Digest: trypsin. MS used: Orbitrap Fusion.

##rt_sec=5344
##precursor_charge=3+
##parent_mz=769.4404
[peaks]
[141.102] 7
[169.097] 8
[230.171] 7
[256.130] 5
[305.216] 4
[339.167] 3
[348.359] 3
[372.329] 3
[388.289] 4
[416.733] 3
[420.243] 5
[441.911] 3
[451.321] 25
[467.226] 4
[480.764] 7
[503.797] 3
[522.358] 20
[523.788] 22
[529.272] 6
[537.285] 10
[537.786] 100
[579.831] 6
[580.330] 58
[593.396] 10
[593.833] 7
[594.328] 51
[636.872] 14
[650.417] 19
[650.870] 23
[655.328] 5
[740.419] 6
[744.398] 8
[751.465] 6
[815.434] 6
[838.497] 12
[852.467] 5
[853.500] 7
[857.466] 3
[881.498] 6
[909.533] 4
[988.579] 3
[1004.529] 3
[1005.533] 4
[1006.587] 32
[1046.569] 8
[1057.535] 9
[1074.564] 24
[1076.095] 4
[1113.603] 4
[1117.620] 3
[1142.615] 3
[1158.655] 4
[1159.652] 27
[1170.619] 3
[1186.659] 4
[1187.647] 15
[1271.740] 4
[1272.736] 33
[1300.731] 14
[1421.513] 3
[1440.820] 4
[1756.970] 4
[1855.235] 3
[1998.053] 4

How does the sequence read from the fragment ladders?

The precursor at m/z 769.4404 with charge 3+ has a neutral mass of 2305.299 Da.

y series, reading in from the C-terminus, initial value water plus a proton (19.018):
y1 451.321: +432.303 = K(+304.21)
y2 522.358: +71.037 = A
y3 593.396: +71.038 = A
y4 650.417: +57.021 = G
y5 751.465: +101.048 = T
y6 838.497: +87.032 = S
y7 909.533: +71.036 = A
y8 1006.587: +97.054 = P
What is left from the last y ion to MH+: 1299.72 = a gap, left open

The b ladder begins at 1.007 (a proton) and is read from the N-terminus:
b1 420.243: +419.236 = D with the terminal +304.21
b? 1074.564: +654.321 = a gap, left open
b? 1187.647: +113.083 = L/I
b? 1300.731: +113.084 = L/I

These steps get as far as (+304.21)-D<654.321>LLPASTGAAK(+304.21), leaving the gaps open. L is written for L/I.

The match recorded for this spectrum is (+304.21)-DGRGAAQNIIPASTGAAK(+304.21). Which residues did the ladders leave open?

- GRGAAQN: calculated 654.320, observed 654.321
Whole peptide: calculated 2305.300 Da, measured 2305.299.

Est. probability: 99%
Matched peaks:
141.102 int PA-CO
169.097 int PA
256.130 int PAS
305.216 tag ion
416.733 b6^2
420.243 b1
451.321 y1
480.764 b7^2
503.797 y8^2
522.358 y2
529.272 b8-NH3^2
537.786 b8^2
593.396 y3
594.328 b9^2
650.417 y4
650.870 b10^2
744.398 b5-NH3
751.465 y5
815.434 b6-NH3
838.497 y6
857.466 b15^2
909.533 y7
988.579 y8-H2O
1006.587 y8
1046.569 a8
1057.535 b8-NH3
1074.564 b8
1159.652 a9
1170.619 b9-NH3
1187.647 b9
1272.736 a10
1300.731 b10